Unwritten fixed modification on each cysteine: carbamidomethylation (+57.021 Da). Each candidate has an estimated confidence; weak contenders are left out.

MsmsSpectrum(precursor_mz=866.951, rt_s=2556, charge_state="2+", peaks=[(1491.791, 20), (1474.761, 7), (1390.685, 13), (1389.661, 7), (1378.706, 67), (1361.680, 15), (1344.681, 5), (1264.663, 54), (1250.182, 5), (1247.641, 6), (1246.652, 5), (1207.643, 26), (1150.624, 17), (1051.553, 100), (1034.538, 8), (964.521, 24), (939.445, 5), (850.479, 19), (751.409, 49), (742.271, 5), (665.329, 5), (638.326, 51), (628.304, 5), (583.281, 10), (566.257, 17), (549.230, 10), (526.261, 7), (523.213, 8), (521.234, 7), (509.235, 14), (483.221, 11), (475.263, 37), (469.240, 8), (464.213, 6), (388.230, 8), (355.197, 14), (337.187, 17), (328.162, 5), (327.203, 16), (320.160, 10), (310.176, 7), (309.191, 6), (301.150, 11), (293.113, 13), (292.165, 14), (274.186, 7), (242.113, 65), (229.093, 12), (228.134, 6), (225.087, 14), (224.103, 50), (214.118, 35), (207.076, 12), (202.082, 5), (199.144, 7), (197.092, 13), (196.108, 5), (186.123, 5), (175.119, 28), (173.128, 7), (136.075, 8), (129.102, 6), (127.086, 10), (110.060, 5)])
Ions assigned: 127.086 [a1+]; 136.075 [imm Y]; 175.119 [y1+]; 202.082 [int. SN]; 214.118 [a2+]; 224.103 [b2-H2O+]; 225.087 [b2-NH3+]; 228.134 [int. IN]; 229.093 [int. NGG]; 242.113 [b2+]; 274.186 [y2+]; 301.150 [int. VSN]; 327.203 [a3+]; 328.162 [int. NGGV]; 337.187 [b3-H2O+]; 355.197 [b3+]; 388.230 [y3+]; 464.213 [int. YSNV]; 469.240 [b4+]; 475.263 [y4+]; 509.235 [b5-NH3+]; 526.261 [b5+]; 566.257 [b6-NH3+]; 583.281 [b6+]; 638.326 [y5+]; 665.329 [b7-NH3+]; 751.409 [y6+]; 850.479 [y7+]; 964.521 [y8+]; 1051.553 [y9+]; 1150.624 [y10+]; 1207.643 [y11+]; 1246.652 [y12-H2O+]; 1247.641 [y12-NH3+]; 1264.663 [y12+]; 1361.680 [y13-NH3+]; 1378.706 [y13+]; 1474.761 [y14-NH3+]; 1491.791 [y14+]
Top hit: (+26.02)-QSINGGVSNVLYSNVR
Confidence: highly likely, 85%
Bond coverage: 14 of 15 | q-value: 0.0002 | Neutral mass: 1731.887 Da

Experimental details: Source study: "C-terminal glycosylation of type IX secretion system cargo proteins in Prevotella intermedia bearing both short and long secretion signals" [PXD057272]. Organism of origin: Prevotella intermedia ATCC 25611 = DSM 20706. Sample conditions: strain: ATCC 25611; medium: brain-heart infusion and tryptic soy broth with hemin, vitamin K and cysteine; time: 24 h growth. The proteins had been digested by trypsin. Tandem mass spectra were obtained on Orbitrap Fusion Lumos.